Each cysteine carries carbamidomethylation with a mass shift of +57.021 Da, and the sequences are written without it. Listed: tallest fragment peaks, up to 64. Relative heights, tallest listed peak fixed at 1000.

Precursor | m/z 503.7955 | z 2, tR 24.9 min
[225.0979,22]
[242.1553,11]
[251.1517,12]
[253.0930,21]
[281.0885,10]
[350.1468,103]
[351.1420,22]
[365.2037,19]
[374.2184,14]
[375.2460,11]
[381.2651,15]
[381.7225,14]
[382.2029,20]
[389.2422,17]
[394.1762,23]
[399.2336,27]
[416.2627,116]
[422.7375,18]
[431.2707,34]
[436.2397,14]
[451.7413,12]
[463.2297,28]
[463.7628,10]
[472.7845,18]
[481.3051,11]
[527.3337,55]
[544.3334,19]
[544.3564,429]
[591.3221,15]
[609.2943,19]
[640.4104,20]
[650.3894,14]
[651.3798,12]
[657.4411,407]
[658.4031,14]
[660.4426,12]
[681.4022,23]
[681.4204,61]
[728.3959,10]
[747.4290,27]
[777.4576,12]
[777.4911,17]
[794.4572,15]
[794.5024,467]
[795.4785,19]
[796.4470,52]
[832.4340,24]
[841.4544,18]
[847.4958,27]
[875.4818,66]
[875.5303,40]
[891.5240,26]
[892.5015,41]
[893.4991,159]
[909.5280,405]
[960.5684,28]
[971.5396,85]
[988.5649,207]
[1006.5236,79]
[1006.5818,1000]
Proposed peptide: PDHIKRQL (99%)
Mods: none; Calculated mass: 1005.5720 Da; Error: +4.5 ppm; Cleavage: one end was not made by the enzyme; Order not shown by the fragments: none
Peak labels:
[225.0979,22] (internal DH-CO)
[242.1553,11] (unknown)
[251.1517,12] (internal HI)
[253.0930,21] (internal DH)
[281.0885,10] (unknown)
[350.1468,103] (b3)
[351.1420,22] (unknown)
[365.2037,19] (unknown)
[374.2184,14] (b6(2+))
[375.2460,11] (unknown)
[381.2651,15] (unknown)
[381.7225,14] (unknown)
[382.2029,20] (unknown)
[389.2422,17] (y6-NH3(2+))
[394.1762,23] (unknown)
[399.2336,27] (y3-NH3)
[416.2627,116] (y3)
[422.7375,18] (unknown)
[431.2707,34] (unknown)
[436.2397,14] (unknown)
[451.7413,12] (unknown)
[463.2297,28] (b4)
[463.7628,10] (unknown)
[472.7845,18] (unknown)
[481.3051,11] (unknown)
[527.3337,55] (y4-NH3)
[544.3334,19] (unknown)
[544.3564,429] (y4)
[591.3221,15] (b5)
[609.2943,19] (unknown)
[640.4104,20] (y5-NH3)
[650.3894,14] (unknown)
[651.3798,12] (unknown)
[657.4411,407] (y5)
[658.4031,14] (unknown)
[660.4426,12] (unknown)
[681.4022,23] (unknown)
[681.4204,61] (unknown)
[728.3959,10] (unknown)
[747.4290,27] (b6)
[777.4576,12] (unknown)
[777.4911,17] (unknown)
[794.4572,15] (unknown)
[794.5024,467] (y6)
[795.4785,19] (unknown)
[796.4470,52] (unknown)
[832.4340,24] (unknown)
[841.4544,18] (unknown)
[847.4958,27] (a7)
[875.4818,66] (b7)
[875.5303,40] (unknown)
[891.5240,26] (y7-H2O)
[892.5015,41] (y7-NH3)
[893.4991,159] (unknown)
[909.5280,405] (y7)
[960.5684,28] (unknown)
[971.5396,85] (unknown)
[988.5649,207] (unknown)
[1006.5236,79] (unknown)
[1006.5818,1000] (prec)

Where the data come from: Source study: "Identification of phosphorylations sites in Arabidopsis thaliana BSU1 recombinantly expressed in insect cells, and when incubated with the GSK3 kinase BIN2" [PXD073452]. The material is from Arabidopsis thaliana. The study maps in vitro phosphorylation sites of the Arabidopsis phosphatase BSU1 (Kelch domain, phosphatase domain and full-length protein) expressed in baculovirus-infected insect cells. The proteins were analysed alone (control) or after incubation with the GSK3 kinase BIN2 expressed in E. coli, with ATP and MgCl2. Protease: chymotrypsin.